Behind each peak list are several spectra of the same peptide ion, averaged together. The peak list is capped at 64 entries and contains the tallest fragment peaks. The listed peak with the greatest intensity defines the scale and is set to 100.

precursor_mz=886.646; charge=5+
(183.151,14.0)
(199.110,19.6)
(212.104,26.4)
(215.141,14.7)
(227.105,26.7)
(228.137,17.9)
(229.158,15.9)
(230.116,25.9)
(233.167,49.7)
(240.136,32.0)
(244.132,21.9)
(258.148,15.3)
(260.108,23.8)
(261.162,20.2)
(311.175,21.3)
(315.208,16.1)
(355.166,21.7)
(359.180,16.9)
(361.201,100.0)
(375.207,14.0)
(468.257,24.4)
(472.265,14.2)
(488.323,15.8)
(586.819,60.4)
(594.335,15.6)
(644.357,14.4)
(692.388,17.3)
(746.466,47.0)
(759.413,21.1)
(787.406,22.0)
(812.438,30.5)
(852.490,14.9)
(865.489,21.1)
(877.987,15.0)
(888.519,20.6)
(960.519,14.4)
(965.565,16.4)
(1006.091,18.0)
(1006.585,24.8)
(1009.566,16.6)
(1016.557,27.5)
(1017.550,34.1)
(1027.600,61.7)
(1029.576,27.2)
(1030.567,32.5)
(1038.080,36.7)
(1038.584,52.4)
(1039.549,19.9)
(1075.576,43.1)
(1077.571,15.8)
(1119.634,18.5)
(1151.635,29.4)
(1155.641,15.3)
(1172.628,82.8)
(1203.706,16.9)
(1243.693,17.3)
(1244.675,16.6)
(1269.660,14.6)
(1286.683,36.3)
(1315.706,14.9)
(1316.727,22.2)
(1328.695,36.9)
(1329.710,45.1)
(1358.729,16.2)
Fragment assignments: y2 +WR 361.201; y8 1075.576; y9 +P 1172.628; y9²⁺ 586.819; y10 +N 1286.683; b3 +GLS 258.148; y7-H2O 960.519; y10-NH3 1269.660; b3-H2O 240.136; b4-H2O 311.175; int(PFN) 359.180; int(FNL) 375.207; int(PFNL) 472.265
Top hit: GLSANLGERPADTFFSDQHPDLKADYILANPPFNLKDWR
Probability correct: 0.60
Not ruled out: none in contention

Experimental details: Biological source: Escherichia coli. Fragmentation was done with HCD.